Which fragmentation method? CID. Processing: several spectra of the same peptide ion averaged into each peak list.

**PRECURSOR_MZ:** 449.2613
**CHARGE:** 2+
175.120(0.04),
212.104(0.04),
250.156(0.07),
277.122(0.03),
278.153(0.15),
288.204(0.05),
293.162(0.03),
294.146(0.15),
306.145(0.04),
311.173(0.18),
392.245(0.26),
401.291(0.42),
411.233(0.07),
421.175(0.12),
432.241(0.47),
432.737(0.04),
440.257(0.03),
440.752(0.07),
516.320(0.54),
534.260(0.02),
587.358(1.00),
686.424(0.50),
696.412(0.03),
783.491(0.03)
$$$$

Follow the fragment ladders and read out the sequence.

From precursor m/z 449.2613 and charge 2+, the neutral mass comes to 896.508 Da.

The y series goes from the C-terminus, and its starting value is water plus a proton (19.018):
y1 175.120: +156.102 = R
y2 288.204: +113.084 = L/I
y3 401.291: +113.087 = L/I
y4 516.320: +115.029 = D
y5 587.358: +71.038 = A
y6 686.424: +99.066 = V
y7 783.491: +97.067 = P
From the end of the y ladder to the whole peptide (MH+): 114.02 = N

We read the b series from the N-terminus, starting from a proton (1.007):
b2 212.104: +211.097 = possibly N + P
b3 311.173: +99.069 = V

Calculated mass 896.508 Da; matched peptide NPVADIIR. Caveat: nothing in these steps tells L from I.

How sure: 0.99
Matched peaks: 175.120 (y1); 212.104 (b2); 250.156 (y4-NH3²⁺); 288.204 (y2); 293.162 (b3-H2O); 294.146 (b3-NH3); 311.173 (b3); 392.245 (y7²⁺); 401.291 (y3); 440.257 (parent-H2O²⁺); 440.752 (parent-NH3²⁺); 516.320 (y4); 587.358 (y5); 686.424 (y6); 783.491 (y7)